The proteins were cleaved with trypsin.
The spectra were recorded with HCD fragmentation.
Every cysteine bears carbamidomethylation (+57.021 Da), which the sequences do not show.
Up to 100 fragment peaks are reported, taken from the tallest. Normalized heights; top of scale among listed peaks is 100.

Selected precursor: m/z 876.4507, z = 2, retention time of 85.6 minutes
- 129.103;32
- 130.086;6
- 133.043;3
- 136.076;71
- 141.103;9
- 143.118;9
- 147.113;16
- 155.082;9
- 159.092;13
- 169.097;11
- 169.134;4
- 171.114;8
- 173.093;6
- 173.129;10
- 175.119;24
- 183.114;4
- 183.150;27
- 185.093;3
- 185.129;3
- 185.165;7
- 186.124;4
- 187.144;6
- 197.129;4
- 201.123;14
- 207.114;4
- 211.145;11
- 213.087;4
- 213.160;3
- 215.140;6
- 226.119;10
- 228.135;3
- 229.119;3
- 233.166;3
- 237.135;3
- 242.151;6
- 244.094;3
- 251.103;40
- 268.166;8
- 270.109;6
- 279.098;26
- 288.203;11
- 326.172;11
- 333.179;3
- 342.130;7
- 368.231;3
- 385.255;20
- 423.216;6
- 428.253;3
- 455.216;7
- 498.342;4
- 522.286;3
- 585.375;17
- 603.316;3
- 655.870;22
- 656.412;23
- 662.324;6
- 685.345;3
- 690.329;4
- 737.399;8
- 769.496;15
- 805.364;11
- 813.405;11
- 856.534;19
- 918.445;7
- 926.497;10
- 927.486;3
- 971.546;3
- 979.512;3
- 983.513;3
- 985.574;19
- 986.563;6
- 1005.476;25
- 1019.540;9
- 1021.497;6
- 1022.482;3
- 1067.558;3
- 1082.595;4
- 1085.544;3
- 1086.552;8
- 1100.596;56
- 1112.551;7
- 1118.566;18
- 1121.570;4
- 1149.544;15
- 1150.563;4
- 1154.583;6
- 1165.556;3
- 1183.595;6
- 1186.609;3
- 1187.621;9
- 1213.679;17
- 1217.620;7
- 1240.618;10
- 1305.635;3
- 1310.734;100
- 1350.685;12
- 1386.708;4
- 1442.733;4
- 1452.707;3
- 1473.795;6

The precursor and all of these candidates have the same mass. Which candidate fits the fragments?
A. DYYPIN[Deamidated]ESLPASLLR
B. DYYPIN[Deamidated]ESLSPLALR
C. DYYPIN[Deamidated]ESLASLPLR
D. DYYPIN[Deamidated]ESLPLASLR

C (DYYPIN[Deamidated]ESLASLPLR). Count the b and y ions that match: 14 for A, 14 for B, 16 for C and 14 for D.

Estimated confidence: firm
Explained peaks: y1 at 175.119, y2 at 288.203, y3 at 385.255, y4 at 498.342, y5 at 585.375, y6 at 656.412, y7 at 769.496, y8 at 856.534, y9 at 985.574, y10 at 1100.596, y11 at 1213.679, y12 at 1310.734, y12²⁺ at 655.870, y13 at 1473.795, y13²⁺ at 737.399, b2 at 279.098, y3-NH3 at 368.231, y10-H2O at 1082.595, a2 at 251.103, int(SL-CO) at 173.129, int(SL-H2O) at 183.114, int(PI-CO) at 183.150, int(LA) at 185.129, int(SL) at 201.123, int(PI) at 211.145, int(IN[Deamidated]) at 229.119, int(PIN[Deamidated]) at 326.172, int(PIN[Deamidated]E) at 455.216, Y immonium at 136.076